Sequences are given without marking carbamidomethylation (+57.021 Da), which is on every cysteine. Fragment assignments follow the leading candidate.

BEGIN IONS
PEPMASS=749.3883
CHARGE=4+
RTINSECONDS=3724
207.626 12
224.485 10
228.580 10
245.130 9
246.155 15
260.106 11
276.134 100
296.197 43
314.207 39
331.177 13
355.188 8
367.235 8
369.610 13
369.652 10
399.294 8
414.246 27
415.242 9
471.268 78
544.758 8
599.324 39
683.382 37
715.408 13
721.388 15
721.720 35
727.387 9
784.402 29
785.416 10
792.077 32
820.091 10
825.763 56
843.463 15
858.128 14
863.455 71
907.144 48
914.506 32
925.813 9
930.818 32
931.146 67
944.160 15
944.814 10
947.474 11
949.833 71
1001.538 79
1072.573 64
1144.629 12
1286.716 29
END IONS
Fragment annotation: 207.626 is y4++ | 245.130 is internal ML | 246.155 is y2 | 260.106 is internal GAM | 276.134 is b3 | 414.246 is y4 | 471.268 is y5 | 599.324 is y6 | 721.388 is y19+++ | 721.720 is y19+++ 13C | 727.387 is y7 | 784.402 is y8 | 792.077 is y21+++ | 825.763 is y22+++ | 863.455 is y23+++ | 907.144 is y24+++ | 930.818 is y25+++ | 931.146 is y25+++ 13C | 947.474 is y9 | 949.833 is y26+++ | 1072.573 is y19-H2O++ | 1286.716 is y12
Peptide: FGAMLTPDDYVRRADILLYGQQGPAAR
Est. probability: 0.99
Molecular formula: C133H208N38O39S
Theoretical neutral mass: 2993.5182 Da
Precursor error: +2.0 ppm
Stretches of unproven order: P7-D8, D9-D15, P24-A25, A26-R27

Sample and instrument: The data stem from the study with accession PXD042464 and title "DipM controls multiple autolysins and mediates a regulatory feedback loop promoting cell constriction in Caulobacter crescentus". Taxonomy: Caulobacter vibrioides. Sample details: strain: NA1000 derivative; material: cells; extract: anti-FLAG co-immunoprecipitation after formaldehyde crosslinking. The protease used was trypsin. The spectra come from Q Exactive Plus, and fragmentation was by HCD.